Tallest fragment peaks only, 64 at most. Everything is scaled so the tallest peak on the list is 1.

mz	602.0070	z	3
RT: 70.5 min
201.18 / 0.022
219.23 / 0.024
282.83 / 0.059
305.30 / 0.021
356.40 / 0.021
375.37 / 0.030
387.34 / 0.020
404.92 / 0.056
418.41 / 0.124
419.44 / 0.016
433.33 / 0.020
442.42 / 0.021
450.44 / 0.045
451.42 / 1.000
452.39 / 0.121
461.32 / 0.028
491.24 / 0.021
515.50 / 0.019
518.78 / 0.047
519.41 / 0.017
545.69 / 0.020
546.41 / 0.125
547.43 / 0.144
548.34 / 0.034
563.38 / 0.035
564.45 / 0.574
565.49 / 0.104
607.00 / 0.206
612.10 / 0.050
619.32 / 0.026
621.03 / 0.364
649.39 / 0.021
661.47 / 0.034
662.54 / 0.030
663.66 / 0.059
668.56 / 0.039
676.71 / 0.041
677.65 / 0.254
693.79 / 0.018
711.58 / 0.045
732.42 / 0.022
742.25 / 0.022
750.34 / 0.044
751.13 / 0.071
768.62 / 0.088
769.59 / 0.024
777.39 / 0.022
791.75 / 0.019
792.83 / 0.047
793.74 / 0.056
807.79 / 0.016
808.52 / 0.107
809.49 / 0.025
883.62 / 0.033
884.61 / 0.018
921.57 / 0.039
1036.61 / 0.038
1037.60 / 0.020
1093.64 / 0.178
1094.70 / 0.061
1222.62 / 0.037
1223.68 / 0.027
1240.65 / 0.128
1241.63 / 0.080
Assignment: [iTRAQ8plex]-LQDM[Oxidation]LDGFIK[iTRAQ8plex] (prob. 0.99)
Modified residues: an iTRAQ 8-plex tag on the N-terminus, oxidation on M4 and an iTRAQ 8-plex tag on K10 | Calculated monoisotopic mass: 1803.0062 Da | Mass error: -3.9 ppm | Intensity explained: 76% | Backbone bonds with an ion: 9 of 9 | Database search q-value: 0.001 | Precursor neutral mass: 1802.999 Da | Residues the ladder does not order: none
Interpreted peaks:
282.83,y(2) 2+
356.40,y(3) 2+
418.41,b(1)
419.44,b(1) iso1
442.42,y(5) 2+
451.42,y(1)
452.39,y(1) iso1
461.32,b(5) 2+
546.41,b(2)
547.43,b(7) 2+ or y(2)-NH3
564.45,y(2)
565.49,y(2) iso1
621.03,b(8) 2+
661.47,b(3)
668.56,b(9)-H2O 2+
677.65,b(9) 2+
711.58,y(3)
768.62,y(4)
769.59,y(4) iso1
808.52,b(4)
809.49,b(4) iso1
883.62,y(5)
884.61,y(5) iso1
921.57,b(5)
1036.61,b(6)
1037.60,b(6) iso1
1093.64,b(7)
1094.70,b(7) iso1
1240.65,b(8)
1241.63,b(8) iso1

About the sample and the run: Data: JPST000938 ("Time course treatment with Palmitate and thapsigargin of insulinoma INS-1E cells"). The specimen is from Rattus rattus. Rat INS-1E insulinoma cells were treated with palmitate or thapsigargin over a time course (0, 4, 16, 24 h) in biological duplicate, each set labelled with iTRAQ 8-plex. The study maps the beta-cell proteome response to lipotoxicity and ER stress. The sample: material: INS-1E insulinoma cells; strain: INS-1E. The digestion used trypsin. The fragmentation method was CID, and the measurements were made on LTQ Orbitrap Velos. The fragment scans are low resolution (about ±0.5 m/z).